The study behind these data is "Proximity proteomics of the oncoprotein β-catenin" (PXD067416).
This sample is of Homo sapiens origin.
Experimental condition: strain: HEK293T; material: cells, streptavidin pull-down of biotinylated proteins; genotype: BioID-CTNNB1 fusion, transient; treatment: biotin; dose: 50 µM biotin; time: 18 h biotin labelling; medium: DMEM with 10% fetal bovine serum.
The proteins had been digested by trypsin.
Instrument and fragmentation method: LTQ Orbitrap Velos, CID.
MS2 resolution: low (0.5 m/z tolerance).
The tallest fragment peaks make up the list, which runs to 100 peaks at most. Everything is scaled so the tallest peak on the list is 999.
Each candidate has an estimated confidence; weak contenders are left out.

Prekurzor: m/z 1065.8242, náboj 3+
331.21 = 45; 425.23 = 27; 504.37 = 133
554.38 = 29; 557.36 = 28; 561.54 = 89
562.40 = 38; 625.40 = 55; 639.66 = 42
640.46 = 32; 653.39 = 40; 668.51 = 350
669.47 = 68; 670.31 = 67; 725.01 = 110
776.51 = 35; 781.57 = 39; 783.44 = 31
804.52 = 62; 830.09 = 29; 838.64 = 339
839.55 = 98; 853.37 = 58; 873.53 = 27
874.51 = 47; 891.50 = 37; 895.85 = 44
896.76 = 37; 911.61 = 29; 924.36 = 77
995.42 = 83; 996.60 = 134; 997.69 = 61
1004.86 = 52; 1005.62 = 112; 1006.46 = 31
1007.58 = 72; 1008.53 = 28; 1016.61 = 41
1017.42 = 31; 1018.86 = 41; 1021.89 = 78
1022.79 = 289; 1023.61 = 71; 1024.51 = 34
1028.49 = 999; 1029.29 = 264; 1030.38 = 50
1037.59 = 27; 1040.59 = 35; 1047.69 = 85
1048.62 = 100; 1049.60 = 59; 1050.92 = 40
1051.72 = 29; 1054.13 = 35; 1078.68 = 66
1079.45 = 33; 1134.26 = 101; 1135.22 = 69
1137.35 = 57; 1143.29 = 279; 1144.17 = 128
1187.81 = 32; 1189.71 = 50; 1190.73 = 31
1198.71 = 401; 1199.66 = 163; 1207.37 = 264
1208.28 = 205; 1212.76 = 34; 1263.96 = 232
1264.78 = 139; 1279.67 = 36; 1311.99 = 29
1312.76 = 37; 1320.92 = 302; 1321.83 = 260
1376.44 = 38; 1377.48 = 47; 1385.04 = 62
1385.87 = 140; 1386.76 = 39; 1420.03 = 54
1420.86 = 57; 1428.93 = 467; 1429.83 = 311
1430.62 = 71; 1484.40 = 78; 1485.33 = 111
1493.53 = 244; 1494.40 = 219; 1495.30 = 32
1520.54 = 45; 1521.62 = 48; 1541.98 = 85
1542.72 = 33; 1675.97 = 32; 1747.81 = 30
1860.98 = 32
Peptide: LPESENLQEFW[Dioxidation]DNLIGGVDMVTDDDRR (strong)
Molecular formula: C135H207N37O51S; Precursor error: +1.4 ppm; Matched intensity: 46%; Backbone bonds with an ion: 18 of 26; Order not shown by the fragments: G16-V18, M20-D25
Ions assigned: 331.21: y2, 504.37: y8^2, 561.54: y4 or y9^2, 668.51: y12^2, 725.01: y13^2, 781.57: y14^2, 783.44: b7, 838.64: y15^2, 874.51: b14^2, 895.85: y16^2, 911.61: b8, 1004.86: y17^2, 1007.58: y8, 1008.53: y8 isotope, 1028.49: y26^3 or b18-H2O^2, 1037.59: b18^2, 1040.59: b9, 1078.68: y18^2, 1134.26: y19-H2O^2, 1143.29: y19^2, 1207.37: y20^2, 1263.96: y21^2, 1320.92: y22^2, 1385.04: y23^2, 1428.93: y24^2, 1493.53: y25^2, 1520.54: b12, 1521.62: b12 isotope, 1541.98: y26^2, 1675.97: y15, 1747.81: b14, 1860.98: b15